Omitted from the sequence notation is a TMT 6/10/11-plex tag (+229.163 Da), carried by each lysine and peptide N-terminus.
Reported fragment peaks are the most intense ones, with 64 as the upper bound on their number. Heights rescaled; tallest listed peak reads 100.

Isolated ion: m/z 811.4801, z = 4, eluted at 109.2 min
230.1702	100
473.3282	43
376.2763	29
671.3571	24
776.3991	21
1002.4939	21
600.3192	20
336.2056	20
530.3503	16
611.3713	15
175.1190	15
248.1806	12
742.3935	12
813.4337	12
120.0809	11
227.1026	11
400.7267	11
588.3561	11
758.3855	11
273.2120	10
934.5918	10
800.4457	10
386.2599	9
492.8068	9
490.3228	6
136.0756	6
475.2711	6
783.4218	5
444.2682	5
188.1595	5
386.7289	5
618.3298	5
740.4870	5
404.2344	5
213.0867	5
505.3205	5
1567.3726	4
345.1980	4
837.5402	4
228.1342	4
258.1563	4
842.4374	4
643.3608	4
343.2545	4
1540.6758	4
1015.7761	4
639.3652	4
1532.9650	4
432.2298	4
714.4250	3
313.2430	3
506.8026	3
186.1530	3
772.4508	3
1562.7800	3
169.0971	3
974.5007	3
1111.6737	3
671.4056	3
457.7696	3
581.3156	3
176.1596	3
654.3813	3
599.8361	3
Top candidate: DSPAAAAAPDGATATKPKPPPIGPK [secure, 99%]
Modified residues: only the fixed ones
Intensity explained: 47%
Backbone bonds with an ion: 12 of 24
Measured neutral mass: 3241.891 Da
Residues whose order the peaks leave open: P3-A4, A8-K18, P21-I22
Ions assigned:
230.1702	100 whole tag
473.3282	43 y2
376.2763	29 y1
671.3571	24 b5
776.3991	21 unassigned
1002.4939	21 unassigned
600.3192	20 b4
336.2056	20 unassigned
530.3503	16 y3
611.3713	15 unassigned
175.1190	15 unassigned
248.1806	12 unassigned
742.3935	12 b6
813.4337	12 b7
120.0809	11 unassigned
227.1026	11 unassigned
400.7267	11 unassigned
588.3561	11 unassigned
758.3855	11 unassigned
273.2120	10 unassigned
934.5918	10 y7
800.4457	10 unassigned
386.2599	9 unassigned
492.8068	9 unassigned
490.3228	6 unassigned
136.0756	6 unassigned
475.2711	6 unassigned
783.4218	5 unassigned
444.2682	5 unassigned
188.1595	5 unassigned
386.7289	5 unassigned
618.3298	5 unassigned
740.4870	5 y5
404.2344	5 a2
213.0867	5 unassigned
505.3205	5 unassigned
1567.3726	4 unassigned
345.1980	4 b1
837.5402	4 y6
228.1342	4 unassigned
258.1563	4 unassigned
842.4374	4 unassigned
643.3608	4 a5
343.2545	4 unassigned
1540.6758	4 unassigned
1015.7761	4 unassigned
639.3652	4 unassigned
1532.9650	4 unassigned
432.2298	4 b2
714.4250	3 unassigned
313.2430	3 unassigned
506.8026	3 unassigned
186.1530	3 unassigned
772.4508	3 unassigned
1562.7800	3 unassigned
169.0971	3 unassigned
974.5007	3 unassigned
1111.6737	3 unassigned
671.4056	3 unassigned
457.7696	3 unassigned
581.3156	3 unassigned
176.1596	3 unassigned
654.3813	3 unassigned
599.8361	3 unassigned

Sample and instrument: The sample was sourced from Arabidopsis thaliana. Experimental condition: material: leaf thylakoid membrane; extract: phosphopeptides (Fe3+-NTA IMAC enrichment); fraction: 03. The protease here was trypsin. The spectra were recorded on Q Exactive.